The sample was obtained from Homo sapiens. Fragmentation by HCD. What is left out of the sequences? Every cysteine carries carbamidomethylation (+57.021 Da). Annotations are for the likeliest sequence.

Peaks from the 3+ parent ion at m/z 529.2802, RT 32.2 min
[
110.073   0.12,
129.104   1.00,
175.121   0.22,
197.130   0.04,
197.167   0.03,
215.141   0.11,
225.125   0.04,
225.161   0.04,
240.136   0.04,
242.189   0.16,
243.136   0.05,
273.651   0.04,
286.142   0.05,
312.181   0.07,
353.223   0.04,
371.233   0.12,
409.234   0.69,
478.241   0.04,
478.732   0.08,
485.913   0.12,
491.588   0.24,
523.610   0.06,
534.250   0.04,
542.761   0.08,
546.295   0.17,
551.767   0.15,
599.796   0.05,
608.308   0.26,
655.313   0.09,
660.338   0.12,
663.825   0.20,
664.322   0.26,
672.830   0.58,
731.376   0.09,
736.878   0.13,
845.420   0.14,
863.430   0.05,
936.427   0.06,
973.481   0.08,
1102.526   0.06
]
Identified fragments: y1 at 175.121 | y2 at 312.181 | y3 at 409.234 | y4 at 546.295 | y4++ at 273.651 | y5 at 660.338 | y6 at 731.376 | y7 at 845.420 | y8 at 973.481 | y9 at 1102.526 | y9++ at 551.767 | y10++ at 608.308 | y11++ at 672.830 | y12++ at 736.878 | y12+++ at 491.588 | b2 at 242.189 | b3 at 371.233 | y8-NH3++ at 478.732 | y9-H2O++ at 542.761 | y10-NH3++ at 599.796 | y11-H2O++ at 663.825 | y11-NH3++ at 664.322 | b2-NH3 at 225.161 | b3-H2O at 353.223 | precursor-NH3+++ at 523.610 | internal-EL-CO at 215.141 | internal-EL-H2O at 225.125 | internal-EL at 243.136 | imm H at 110.073
Proposed peptide: LKELEQNANHPHR
Conf.: firm
Other candidates: none
PTMs: none
Explained intensity: 74%
Precursor neutral mass: 1584.819 Da